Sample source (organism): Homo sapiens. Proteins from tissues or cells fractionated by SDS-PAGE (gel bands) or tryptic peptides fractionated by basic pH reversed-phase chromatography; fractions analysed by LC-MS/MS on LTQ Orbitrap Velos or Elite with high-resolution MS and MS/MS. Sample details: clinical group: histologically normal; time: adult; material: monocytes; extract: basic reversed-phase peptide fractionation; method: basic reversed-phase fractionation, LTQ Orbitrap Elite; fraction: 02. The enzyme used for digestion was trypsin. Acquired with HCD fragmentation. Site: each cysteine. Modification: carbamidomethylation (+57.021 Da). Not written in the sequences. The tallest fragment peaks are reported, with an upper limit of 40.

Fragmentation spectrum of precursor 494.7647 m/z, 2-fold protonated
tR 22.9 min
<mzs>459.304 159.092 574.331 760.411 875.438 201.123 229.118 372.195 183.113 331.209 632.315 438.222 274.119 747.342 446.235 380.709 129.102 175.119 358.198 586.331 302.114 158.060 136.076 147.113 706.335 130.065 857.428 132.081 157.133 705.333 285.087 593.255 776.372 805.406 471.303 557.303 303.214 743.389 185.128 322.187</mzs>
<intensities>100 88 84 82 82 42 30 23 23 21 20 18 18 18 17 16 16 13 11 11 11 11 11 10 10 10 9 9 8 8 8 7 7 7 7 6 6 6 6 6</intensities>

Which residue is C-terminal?
K, that is, lysine.

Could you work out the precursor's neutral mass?
With 1.00728 as the proton mass, (m/z − 1.00728) × 2 = 987.515 Da.

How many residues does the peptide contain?
8 residues in total.

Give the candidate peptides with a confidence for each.
LDWDGVRK
Confidence: secure, 99%

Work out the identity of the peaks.
129.102: y1-H2O, 147.113: y1, 159.092: imm(W), 201.123: a2, 229.118: b2, 274.119: internal DW-CO, 302.114: internal DW, 303.214: y2, 372.195: y6-NH3²⁺, 380.709: y6²⁺, 438.222: y7²⁺, 459.304: y4, 557.303: y5-NH3, 574.331: y5, 743.389: y6-NH3, 760.411: y6, 857.428: y7-H2O, 875.438: y7

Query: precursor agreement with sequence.
Theoretical m/z = 494.7642, thus error = +1.1 ppm.